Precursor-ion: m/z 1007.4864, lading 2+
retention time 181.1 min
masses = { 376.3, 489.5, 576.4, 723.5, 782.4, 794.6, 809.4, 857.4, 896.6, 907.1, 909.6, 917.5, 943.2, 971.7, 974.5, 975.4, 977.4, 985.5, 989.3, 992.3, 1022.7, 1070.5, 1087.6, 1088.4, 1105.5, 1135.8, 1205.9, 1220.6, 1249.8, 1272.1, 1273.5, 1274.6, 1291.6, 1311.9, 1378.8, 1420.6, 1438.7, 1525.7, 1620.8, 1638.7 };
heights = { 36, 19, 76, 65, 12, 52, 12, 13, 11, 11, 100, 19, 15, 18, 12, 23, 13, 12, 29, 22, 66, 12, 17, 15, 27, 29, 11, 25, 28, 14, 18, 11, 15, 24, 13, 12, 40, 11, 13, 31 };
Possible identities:
- GDDTSC[Carbamidomethyl]ENLLDAFSIK[TMT6plex] (very high)
Error: +0.9 ppm | Intensity explained: 73% | Protein: Nesprin-2 (SYNE2, Q8WXH0) | Position in protein: 1394-1409 | Observed mass: 2012.958 Da | Order not fixed by the main ion series: G1-C6
Annotated peaks: 376.3 (y1); 489.5 (y2); 576.4 (y3); 723.5 (y4); 794.6 (y5); 909.6 (y6); 974.5 (b9-H2O); 975.4 (b9-NH3); 992.3 (b9); 1022.7 (y7); 1105.5 (b10); 1135.8 (y8); 1220.6 (b11); 1249.8 (y9); 1273.5 (b12-H2O); 1291.6 (b12); 1378.8 (y10); 1420.6 (b13-H2O); 1438.7 (b13); 1525.7 (b14); 1620.8 (b15-H2O); 1638.7 (b15)

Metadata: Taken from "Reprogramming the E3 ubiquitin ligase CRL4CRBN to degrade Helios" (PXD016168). Sample species: Homo sapiens. Recorded for this sample: run type: fraction series; strain: Jurkat; material: cells; health: T-cell acute lymphoblastic leukemia cell line; time: 4 hours; tmt channels: vehicle (DMSO) x3, ALV1 1 µM, ALV2 1 µM; fraction: 21. The peptides come from proteins digested with trypsin. The fragmentation method was CID, and the measurements were made on Orbitrap Fusion Lumos. Fragment m/z values are accurate only to about 0.5.